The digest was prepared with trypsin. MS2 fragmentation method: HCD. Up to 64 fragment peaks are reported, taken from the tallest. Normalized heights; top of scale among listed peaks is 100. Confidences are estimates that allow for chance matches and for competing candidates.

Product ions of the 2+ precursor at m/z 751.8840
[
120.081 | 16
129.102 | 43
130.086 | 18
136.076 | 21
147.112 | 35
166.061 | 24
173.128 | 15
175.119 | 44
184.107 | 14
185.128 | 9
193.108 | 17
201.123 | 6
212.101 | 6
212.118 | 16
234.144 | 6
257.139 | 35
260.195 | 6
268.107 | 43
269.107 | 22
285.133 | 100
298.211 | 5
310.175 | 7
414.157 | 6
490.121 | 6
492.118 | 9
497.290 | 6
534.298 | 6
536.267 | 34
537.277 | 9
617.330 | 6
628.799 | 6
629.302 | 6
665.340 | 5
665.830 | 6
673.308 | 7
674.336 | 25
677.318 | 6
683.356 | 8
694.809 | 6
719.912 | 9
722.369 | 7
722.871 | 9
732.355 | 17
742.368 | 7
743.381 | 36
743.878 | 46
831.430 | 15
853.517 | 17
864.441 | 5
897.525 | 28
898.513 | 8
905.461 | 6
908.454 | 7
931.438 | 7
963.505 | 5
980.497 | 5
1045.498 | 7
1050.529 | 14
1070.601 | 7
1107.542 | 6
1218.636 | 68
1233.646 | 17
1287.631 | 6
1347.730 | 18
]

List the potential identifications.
{"FHPASVLSQPQ[Deamidated]YK": "confident, 98%"}

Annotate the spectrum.
147.112 is y1, 310.175 is y2, 536.267 is y4, 864.441 is y7, 963.505 is y8, 1050.529 is y9, 1218.636 is y11, 285.133 is b2, 129.102 is y1-H2O, 130.086 is y1-NH3, 257.139 is a2, 743.381 is prec-NH3²⁺, 120.081 is imm. F, 136.076 is imm. Y, 743.878 is prec-NH3²⁺ iso1

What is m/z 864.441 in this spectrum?
m/z 864.441 is y7: the last 7 residues (LSQPQYK), charge 1+.

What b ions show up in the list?
b2.

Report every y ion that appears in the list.
y1, y2, y4, y7, y8, y9 and y11.

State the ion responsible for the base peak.
The peak at m/z 285.133 is the ion b2, which here means the first 2 residues (FH), charge 1+.